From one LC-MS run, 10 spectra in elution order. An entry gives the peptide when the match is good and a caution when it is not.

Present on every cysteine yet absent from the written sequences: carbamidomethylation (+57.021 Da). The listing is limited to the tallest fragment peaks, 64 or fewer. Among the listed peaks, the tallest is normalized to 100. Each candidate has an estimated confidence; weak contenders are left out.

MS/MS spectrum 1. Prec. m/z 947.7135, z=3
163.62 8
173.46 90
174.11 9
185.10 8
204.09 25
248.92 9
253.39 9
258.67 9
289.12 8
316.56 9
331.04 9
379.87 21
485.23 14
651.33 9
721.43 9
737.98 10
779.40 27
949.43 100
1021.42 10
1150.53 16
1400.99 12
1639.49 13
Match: unknown

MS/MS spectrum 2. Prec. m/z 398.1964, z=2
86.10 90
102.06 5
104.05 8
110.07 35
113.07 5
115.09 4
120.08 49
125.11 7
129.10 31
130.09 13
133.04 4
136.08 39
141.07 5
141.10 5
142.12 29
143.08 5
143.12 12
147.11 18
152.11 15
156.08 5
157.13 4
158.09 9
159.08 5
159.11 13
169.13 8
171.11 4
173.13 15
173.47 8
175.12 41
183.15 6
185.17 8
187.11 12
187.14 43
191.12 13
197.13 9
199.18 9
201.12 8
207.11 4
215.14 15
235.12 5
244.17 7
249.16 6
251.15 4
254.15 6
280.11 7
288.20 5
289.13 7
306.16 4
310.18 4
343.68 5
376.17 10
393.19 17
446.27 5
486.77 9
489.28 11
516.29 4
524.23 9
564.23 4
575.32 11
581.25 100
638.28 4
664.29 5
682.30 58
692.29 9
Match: LTGMSMR
Confidence: 95%
Precursor mass error: +0.5 ppm; Share of listed intensity explained: 48%; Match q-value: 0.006
Matched peaks:
86.10	imm. L/I
104.05	imm. M
141.07	internal-TG-H2O
158.09	y1-NH3
159.08	internal-TG
175.12	y1
187.14	a2
197.13	b2-H2O
215.14	b2
244.17	a3
254.15	b3-H2O
289.13	y2-NH3
306.16	y2
376.17	y3-NH3
393.19	y3
524.23	y4
564.23	y5-NH3
581.25	y5
664.29	y6-H2O
682.30	y6

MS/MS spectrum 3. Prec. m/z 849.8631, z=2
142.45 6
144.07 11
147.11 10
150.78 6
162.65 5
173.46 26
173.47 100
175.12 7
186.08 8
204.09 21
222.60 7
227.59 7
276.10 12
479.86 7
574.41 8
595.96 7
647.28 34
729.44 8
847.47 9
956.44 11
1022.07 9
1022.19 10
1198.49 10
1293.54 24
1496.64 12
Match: not identified

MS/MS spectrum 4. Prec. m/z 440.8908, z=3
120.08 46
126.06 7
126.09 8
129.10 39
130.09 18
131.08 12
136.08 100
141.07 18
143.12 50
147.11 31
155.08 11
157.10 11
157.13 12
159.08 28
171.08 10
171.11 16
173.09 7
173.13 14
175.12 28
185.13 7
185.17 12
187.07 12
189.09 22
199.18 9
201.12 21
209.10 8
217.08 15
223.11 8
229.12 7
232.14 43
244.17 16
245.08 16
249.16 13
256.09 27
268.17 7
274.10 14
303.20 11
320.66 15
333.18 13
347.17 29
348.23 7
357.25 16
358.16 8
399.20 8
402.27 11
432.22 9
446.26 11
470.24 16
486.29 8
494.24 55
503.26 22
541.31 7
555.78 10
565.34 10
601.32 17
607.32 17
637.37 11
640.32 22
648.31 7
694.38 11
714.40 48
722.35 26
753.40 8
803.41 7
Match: SPGIYYGIAHDK
Confidence: 50%
Matched peaks:
129.10	y1-H2O
130.09	y1-NH3
136.08	imm. Y
147.11	y1
157.10	a2
399.20	y3
470.24	y4
803.41	y7

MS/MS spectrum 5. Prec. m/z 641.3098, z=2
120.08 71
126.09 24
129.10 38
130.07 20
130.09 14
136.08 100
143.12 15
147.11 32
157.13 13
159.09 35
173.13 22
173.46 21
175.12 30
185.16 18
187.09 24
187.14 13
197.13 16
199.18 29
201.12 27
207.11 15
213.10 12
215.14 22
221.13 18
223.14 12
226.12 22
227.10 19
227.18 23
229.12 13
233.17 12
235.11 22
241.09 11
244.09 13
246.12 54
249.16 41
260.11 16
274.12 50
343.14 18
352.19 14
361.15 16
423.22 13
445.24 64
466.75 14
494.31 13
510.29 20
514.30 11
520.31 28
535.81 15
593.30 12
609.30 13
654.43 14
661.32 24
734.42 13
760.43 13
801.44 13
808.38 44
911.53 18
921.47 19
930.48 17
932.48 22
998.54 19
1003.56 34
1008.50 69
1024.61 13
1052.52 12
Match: none found

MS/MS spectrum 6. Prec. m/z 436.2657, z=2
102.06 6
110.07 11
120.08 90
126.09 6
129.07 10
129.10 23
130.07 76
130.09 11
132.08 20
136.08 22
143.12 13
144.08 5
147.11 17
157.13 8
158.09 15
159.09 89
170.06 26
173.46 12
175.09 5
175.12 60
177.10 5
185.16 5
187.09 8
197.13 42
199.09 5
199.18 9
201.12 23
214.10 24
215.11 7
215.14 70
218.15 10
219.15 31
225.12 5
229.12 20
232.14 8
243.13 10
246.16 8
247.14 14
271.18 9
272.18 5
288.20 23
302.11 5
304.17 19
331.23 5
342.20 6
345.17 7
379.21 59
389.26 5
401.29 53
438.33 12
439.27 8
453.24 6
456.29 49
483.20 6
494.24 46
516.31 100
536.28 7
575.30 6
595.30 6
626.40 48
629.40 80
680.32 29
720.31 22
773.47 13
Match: unassigned

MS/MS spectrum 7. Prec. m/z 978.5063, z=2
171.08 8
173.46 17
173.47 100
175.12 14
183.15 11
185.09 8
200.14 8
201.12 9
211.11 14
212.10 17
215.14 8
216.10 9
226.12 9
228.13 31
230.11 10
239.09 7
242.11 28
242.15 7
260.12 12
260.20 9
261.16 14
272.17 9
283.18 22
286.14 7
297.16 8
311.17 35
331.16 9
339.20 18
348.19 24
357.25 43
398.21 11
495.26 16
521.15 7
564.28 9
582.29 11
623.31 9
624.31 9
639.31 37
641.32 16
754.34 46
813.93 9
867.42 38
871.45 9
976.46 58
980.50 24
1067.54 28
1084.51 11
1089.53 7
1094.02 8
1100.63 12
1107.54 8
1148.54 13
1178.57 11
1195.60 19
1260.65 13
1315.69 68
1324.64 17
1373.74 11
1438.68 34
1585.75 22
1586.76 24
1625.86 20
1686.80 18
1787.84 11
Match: none found

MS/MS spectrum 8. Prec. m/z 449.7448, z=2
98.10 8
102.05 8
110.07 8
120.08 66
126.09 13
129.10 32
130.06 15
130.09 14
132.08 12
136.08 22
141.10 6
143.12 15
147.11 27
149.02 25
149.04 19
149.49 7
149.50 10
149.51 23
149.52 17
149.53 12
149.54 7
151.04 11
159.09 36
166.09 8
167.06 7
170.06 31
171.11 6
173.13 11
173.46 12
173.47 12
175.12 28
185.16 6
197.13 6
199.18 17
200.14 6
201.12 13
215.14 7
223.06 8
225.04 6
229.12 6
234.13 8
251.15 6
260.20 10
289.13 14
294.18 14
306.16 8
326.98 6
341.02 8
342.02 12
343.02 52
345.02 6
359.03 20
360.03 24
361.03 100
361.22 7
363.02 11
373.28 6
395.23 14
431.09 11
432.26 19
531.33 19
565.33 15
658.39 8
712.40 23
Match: WFGITFK
Confidence: 80%
Matched peaks:
120.08	imm. F
129.10	y1-H2O
130.09	y1-NH3
147.11	y1
159.09	imm. W
294.18	y2
306.16	a2
395.23	y3
565.33	y5
712.40	y6

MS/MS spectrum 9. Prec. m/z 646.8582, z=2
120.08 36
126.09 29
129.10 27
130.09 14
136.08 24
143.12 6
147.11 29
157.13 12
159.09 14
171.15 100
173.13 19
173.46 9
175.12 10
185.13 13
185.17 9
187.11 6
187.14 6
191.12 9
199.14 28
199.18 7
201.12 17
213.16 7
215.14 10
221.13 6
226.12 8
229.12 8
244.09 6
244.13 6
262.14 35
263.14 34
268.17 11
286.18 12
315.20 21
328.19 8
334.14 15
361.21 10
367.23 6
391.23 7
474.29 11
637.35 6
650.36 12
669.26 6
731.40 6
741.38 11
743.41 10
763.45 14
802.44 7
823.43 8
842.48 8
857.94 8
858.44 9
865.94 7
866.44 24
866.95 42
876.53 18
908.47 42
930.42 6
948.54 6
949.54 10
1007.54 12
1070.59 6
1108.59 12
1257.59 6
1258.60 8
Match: unidentified

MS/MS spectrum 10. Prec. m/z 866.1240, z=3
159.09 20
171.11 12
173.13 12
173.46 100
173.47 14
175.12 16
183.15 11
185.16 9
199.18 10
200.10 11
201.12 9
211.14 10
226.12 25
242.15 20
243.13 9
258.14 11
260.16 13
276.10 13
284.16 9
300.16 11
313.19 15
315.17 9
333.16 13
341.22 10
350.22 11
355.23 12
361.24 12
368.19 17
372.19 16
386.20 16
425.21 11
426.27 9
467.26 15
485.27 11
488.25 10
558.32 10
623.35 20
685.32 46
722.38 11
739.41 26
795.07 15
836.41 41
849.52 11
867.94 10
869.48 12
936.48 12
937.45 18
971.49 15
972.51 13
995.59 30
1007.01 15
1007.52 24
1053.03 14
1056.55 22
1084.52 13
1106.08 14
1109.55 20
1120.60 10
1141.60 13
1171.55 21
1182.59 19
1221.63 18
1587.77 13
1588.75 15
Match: GSVAAVVAAALVSYEEM(ox)DKNTILTK
Confidence: 90%
Precursor mass error: +1.4 ppm; Share of listed intensity explained: 29%; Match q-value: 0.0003
Matched peaks:
226.12	b3-H2O
242.15	internal-VAA
258.14	internal-SVA
313.19	internal-VAAA
315.17	b4
341.22	internal-VAAV
355.23	internal-AALV
361.24	y3
368.19	b5-H2O
386.20	b5
467.26	b6-H2O
485.27	b6
971.49	y17++
1007.01	y18++
1007.52	y18++ M+1
1056.55	y19++
1106.08	y20++
1109.55	b22-H2O++
1141.60	y21++
1587.77	y13

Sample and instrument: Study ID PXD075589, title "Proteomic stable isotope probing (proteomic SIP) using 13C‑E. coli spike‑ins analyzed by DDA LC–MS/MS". Fecal and culture pellets lysed in SDS/DTT with sonication, TCA/acetone precipitation, urea resolubilisation, iodoacetamide alkylation, FASP trypsin digestion, desalting; spike-in mixes analysed by nanoLC-MS/MS (XSelect CSH C18) on Orbitrap Fusion in DDA mode. Conditions of this sample: organism: mouse gut microbiome with Escherichia coli spike-in; material: feces peptides spiked with E. coli peptides; treatment: 13C-labeled E. coli peptide spike-in; dose: 2 atom% 13C. The proteins underwent trypsin digestion. Fragment spectra were generated by HCD and measured on Orbitrap Fusion.